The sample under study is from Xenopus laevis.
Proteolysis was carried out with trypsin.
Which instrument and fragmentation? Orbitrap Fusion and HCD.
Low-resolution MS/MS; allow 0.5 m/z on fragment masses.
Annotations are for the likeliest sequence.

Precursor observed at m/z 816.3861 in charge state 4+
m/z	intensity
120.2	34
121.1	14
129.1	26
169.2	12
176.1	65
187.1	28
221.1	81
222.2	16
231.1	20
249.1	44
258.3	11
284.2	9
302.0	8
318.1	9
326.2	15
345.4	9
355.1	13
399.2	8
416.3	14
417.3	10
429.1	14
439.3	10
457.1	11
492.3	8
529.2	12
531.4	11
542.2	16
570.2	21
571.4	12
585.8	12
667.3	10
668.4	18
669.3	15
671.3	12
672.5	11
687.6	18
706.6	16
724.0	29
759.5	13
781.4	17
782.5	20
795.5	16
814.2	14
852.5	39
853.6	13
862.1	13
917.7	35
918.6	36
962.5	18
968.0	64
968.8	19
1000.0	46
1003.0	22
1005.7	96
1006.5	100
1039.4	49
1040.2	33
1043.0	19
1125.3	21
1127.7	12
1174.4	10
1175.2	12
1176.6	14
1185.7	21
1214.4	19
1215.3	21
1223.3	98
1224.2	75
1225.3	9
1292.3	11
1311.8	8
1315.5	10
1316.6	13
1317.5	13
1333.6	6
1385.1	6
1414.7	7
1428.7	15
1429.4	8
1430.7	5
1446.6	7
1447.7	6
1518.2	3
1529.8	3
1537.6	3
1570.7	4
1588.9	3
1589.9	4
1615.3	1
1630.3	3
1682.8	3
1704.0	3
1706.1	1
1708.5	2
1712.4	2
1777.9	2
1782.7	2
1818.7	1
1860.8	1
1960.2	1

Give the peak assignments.
y3 +RIK (416.3); y4 +D (531.4); y5 +H (668.4); y6 +L (781.4); y9 +EQF (1185.7); y11 +NF (1446.6); y11++ (724.0); y12++ +A (759.5); y13 +A (1588.9); y14 +D (1704.0); y14++ (852.5); y15++ +M (917.7); y17++ +GI (1003.0); y19++ +ED (1125.3); y21++ +PV (1223.3); y25+++ (968.0); y26+++ +L (1005.7); b2 +FT (249.1); b12 (1315.5); b13 +I (1428.7); y1-H2O (129.1); y3-NH3 (399.2); y13-H2O (1570.7); b2-H2O (231.1); a2 (221.1); b19++ or y27+++ (1039.4); F immonium (120.2); y11 iso1 (1447.7)

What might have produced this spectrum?
FTLDCTHPVEDGIMDAANFEQFLHDRIK
Assignment confidence: firm, 99%

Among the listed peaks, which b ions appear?
b2, b12 and b13.

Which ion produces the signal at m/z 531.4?
Identity of m/z 531.4: y4 - the last 4 residues (DRIK), charge 1+.